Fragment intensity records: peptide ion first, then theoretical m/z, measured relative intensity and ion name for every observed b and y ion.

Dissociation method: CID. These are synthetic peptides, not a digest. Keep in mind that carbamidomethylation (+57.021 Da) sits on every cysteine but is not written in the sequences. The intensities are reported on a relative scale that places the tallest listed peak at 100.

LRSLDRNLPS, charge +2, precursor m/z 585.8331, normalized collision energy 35
[203.103]=49 y2+, [270.192]=25 b2+, [316.187]=7 y3+, [351.182]=1 y6++, [357.224]=17 b3+
[371.222]=32 b6++, [407.725]=3 y7++, [428.243]=96 b7++, [451.241]=3 y8++, [470.309]=100 b4+
[484.785]=92 b8++, [529.291]=12 y9++, [533.312]=48 b9++, [701.358]=11 y6+, [741.437]=8 b6+
[814.442]=15 y7+, [855.480]=3 b7+, [901.474]=71 y8+, [968.564]=1 b8+

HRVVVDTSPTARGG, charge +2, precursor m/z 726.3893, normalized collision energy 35
[294.167]=5 b2+, [393.236]=1 b3+, [480.741]=1 y10++, [492.304]=3 b4+, [496.270]=1 b9++
[546.793]=2 b10++, [558.299]=5 y6+, [582.312]=1 b11++, [591.373]=6 b5+, [645.331]=5 y7+
[657.860]=6 y13++, [660.363]=18 b12++, [688.873]=12 b13++, [706.399]=94 b6+, [746.379]=100 y8+
[807.447]=2 b7+, [861.406]=7 y9+, [894.479]=5 b8+, [960.474]=6 y10+, [1059.543]=8 y11+
[1092.580]=1 b10+, [1158.611]=18 y12+, [1163.617]=2 b11+

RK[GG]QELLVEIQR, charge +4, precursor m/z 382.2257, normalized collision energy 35
[175.119]=8 y1+, [200.127]=3 b2++, [208.634]=8 y3++, [219.454]=2 b4+++, [264.156]=5 b3++
[273.156]=6 y4++, [294.843]=6 b6+++, [303.178]=37 y2+, [322.690]=10 y5++, [327.866]=19 b7+++
[328.677]=5 b4++, [370.880]=46 b8+++, [385.219]=1 b5++, [399.246]=3 b2+, [408.575]=10 b9+++
[416.262]=38 y3+, [435.774]=8 y7++, [441.761]=100 b6++, [451.261]=9 b10+++, [491.296]=37 b7++
[500.295]=2 y8++, [527.305]=15 b3+, [545.304]=35 y4+, [555.817]=34 b8++, [564.325]=1 y9++
[612.359]=3 b9++, [644.373]=3 y5+

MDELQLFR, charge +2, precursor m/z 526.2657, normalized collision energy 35
[175.119]=12 y1+, [247.075]=39 b2+, [322.187]=60 y2+, [376.117]=40 b3+, [403.232]=3 y6++
[435.271]=71 y3+, [460.745]=12 y7++, [489.201]=39 b4+, [563.330]=100 y4+, [617.260]=26 b5+
[676.414]=56 y5+, [730.344]=28 b6+, [805.457]=79 y6+, [877.412]=17 b7+, [920.484]=50 y7+

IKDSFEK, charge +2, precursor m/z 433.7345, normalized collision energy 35
[147.113]=3 y1+, [242.186]=12 b2+, [276.155]=1 y2+, [313.145]=1 y5++, [357.213]=6 b3+
[360.682]=1 b6++, [377.193]=31 y6++, [423.224]=1 y3+, [510.256]=10 y4+, [591.314]=1 b5+
[625.283]=100 y5+, [720.356]=7 b6+, [753.378]=19 y6+

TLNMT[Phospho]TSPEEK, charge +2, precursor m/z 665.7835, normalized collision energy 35
[215.139]=10 b2+, [276.155]=12 y2+, [329.182]=16 b3+, [345.669]=1 y6++, [405.198]=4 y3+
[460.222]=14 b4+, [501.696]=13 y8++, [502.251]=80 y4+, [558.718]=100 y9++, [589.283]=65 y5+
[615.260]=13 y10++, [690.330]=32 y6+, [742.284]=7 b6+, [829.316]=9 b7+, [871.344]=44 y7+
[926.369]=2 b8+, [1002.385]=21 y8+, [1055.411]=3 b9+, [1116.428]=69 y9+, [1184.454]=6 b10+

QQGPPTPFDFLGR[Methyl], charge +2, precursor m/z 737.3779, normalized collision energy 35
[246.156]=5 y2+, [257.124]=3 b2+, [314.146]=2 b3+, [359.240]=3 y3+, [506.309]=8 y4+
[580.809]=35 y10++, [609.299]=35 b6+, [621.336]=6 y5+, [673.349]=3 y12++, [706.352]=2 b7+
[768.404]=2 y6+, [865.457]=100 y7+, [966.504]=4 y8+, [968.447]=2 b9+, [1063.557]=7 y9+
[1160.610]=8 y10+, [1217.631]=16 y11+

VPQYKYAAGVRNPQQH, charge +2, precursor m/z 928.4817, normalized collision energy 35
[468.244]=2 y8++, [488.250]=8 b4+, [509.247]=10 y4+, [616.345]=11 b5+, [617.341]=3 b11++
[623.290]=11 y5+, [674.362]=3 b12++, [684.860]=2 y12++, [722.888]=3 b13++, [766.392]=24 y13++
[779.391]=41 y6+, [786.918]=11 b14++, [830.421]=16 y14++, [850.446]=100 b7+, [878.459]=36 y7+
[921.483]=4 b8+, [935.481]=22 y8+, [978.504]=11 b9+, [1006.518]=36 y9+, [1077.555]=65 y10+
[1233.674]=15 b11+, [1240.618]=50 y11+, [1347.717]=27 b12+, [1368.713]=16 y12+, [1444.770]=2 b13+
[1531.776]=9 y13+, [1572.828]=9 b14+, [1659.835]=2 y14+, [1700.887]=6 b15+